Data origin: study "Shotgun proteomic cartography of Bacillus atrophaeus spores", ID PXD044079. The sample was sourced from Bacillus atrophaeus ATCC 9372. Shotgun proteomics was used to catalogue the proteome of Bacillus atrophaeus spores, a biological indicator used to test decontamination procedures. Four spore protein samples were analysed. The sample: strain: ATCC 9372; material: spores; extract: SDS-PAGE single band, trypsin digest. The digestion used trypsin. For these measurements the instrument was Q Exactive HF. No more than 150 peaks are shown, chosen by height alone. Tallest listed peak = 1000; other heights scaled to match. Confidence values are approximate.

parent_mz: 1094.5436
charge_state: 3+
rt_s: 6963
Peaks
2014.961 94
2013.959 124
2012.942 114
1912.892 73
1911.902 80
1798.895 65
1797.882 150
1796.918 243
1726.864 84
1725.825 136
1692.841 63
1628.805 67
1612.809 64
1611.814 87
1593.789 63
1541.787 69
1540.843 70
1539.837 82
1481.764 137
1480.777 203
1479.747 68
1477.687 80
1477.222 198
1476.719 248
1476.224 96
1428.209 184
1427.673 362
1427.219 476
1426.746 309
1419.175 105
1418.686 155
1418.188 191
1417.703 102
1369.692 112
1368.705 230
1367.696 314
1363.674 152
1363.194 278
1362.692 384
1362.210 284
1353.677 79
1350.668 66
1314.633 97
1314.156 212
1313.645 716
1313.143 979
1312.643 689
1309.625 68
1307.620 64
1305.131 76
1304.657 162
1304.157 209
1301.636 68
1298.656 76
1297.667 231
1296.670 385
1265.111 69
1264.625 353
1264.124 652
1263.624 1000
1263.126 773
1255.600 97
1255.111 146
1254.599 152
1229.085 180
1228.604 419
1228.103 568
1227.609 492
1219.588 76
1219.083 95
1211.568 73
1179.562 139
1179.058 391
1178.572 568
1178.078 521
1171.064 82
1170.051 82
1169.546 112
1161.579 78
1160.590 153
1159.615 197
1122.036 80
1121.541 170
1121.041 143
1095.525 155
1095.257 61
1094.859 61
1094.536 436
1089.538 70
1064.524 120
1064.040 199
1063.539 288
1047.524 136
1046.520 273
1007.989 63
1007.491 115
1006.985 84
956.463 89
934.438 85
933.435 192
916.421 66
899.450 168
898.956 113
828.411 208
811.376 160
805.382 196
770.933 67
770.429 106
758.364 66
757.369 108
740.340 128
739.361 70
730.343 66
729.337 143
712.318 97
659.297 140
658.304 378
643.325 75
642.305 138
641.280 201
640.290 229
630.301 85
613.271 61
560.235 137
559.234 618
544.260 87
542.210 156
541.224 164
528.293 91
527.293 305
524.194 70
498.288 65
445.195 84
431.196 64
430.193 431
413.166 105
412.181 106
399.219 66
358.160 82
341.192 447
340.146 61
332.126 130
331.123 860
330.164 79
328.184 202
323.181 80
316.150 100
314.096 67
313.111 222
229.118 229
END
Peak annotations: y3 = 341.192, y5 = 527.293, y7 = 805.382, y8 = 933.435, y9 = 1046.520, y10 = 1159.615, y11 = 1296.670, y12 = 1367.696, y13 = 1480.777, y14 = 1611.814, y16 = 1796.918, y16^2 = 898.956, y17 = 1911.902, y17^2 = 956.463, y18 = 2012.942, y18^2 = 1006.985, y19^2 = 1063.539, y20^2 = 1121.041, y21^2 = 1178.078, y22^2 = 1227.609, y23^2 = 1263.126, y24^2 = 1312.643, y25^2 = 1362.210, y27^2 = 1476.224, b3 = 331.123, b4 = 430.193, b5 = 559.234, b6 = 658.304, b7 = 757.369, b8 = 828.411, y3-18 = 323.181, y8-17 = 916.421, y12-17 = 1350.668, y14-18 = 1593.789, y21-17^2 = 1169.546, y22-17^2 = 1219.083, y23-17^2 = 1254.599, y24-17^2 = 1304.157, y26-18^2 = 1417.703, b3-18 = 313.111, b3-17 = 314.096, b4-18 = 412.181, b4-17 = 413.166, b5-18 = 541.224, b5-17 = 542.210, b6-18 = 640.290, b6-17 = 641.280, b7-18 = 739.361, b7-17 = 740.340, b8-17 = 811.376, b13-17 = 1353.677, prec^3 = 1094.536, int(EV) = 229.118, int(SEV) = 316.150, int(VEV) = 328.184, int(DLT) = 330.164, int(EVE) = 358.160, int(EVVA) = 399.219, b3 13C = 332.126, b4 13C = 431.196, y5 13C = 528.293, b5 13C = 560.235, y16^2 13C = 899.450, y8 13C = 934.438, y18^2 13C = 1007.491, y18^2 13C2 = 1007.989, y9 13C = 1047.524, y19^2 13C = 1064.040, y20^2 13C = 1121.541, y20^2 13C2 = 1122.036, y21-17^2 13C = 1170.051, y21^2 13C = 1178.572, y22-17^2 13C = 1219.588, y22^2 13C = 1228.103, y22^2 13C2 = 1228.604, y23^2 13C = 1263.624, y23^2 13C2 = 1264.124, y23^2 13C3 = 1264.625, y11 13C = 1297.667, y24-17^2 13C = 1304.657, y24^2 13C = 1313.143, y24^2 13C2 = 1313.645, y24^2 13C3 = 1314.156, y12 13C = 1368.705, y27^2 13C = 1476.719, y27^2 13C2 = 1477.222, y14 13C = 1612.809, y17 13C = 1912.892, y18 13C = 2013.959, y18 13C2 = 2014.961
ID: NSEVEVVAVNDLTDANMLAHLLQYDSVHGK, 0.99
Precursor error: +1.7 ppm
Backbone bonds with an ion: 22 of 29
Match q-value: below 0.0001
Taxon: Bacillus atrophaeus
Order taken from the database: N1-E3, A15-N16, Y24-D25, S26-V27, H28-K30